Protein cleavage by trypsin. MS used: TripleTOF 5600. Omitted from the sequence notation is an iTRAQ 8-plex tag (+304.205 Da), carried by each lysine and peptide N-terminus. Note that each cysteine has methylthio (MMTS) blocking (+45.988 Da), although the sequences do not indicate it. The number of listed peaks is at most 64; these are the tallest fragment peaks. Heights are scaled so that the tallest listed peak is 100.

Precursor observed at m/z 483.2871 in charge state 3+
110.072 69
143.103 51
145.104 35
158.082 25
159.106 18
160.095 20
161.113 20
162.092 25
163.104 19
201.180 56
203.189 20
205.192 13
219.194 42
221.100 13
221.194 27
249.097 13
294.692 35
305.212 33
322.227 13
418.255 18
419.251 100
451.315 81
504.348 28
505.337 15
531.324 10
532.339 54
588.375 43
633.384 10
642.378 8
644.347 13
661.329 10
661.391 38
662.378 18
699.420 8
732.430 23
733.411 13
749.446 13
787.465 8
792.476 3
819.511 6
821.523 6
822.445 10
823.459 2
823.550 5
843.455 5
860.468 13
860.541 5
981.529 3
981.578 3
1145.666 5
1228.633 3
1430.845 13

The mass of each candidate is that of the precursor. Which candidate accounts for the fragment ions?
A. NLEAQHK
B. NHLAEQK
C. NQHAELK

A, namely NLEAQHK. The b and y ions that match come to 9 for A, 2 for B and 2 for C.

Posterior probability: 99%
Peak annotations: imm. H 110.072, y2 2+ 294.692, whole tag 305.212, b1 419.251, y1 451.315, a2 504.348, b2 532.339, y2 588.375, a3 633.384, b3-NH3 644.347, b3 661.391, y3-NH3 699.420, b4 732.430, y4 787.465, b5-NH3 843.455, b5 860.468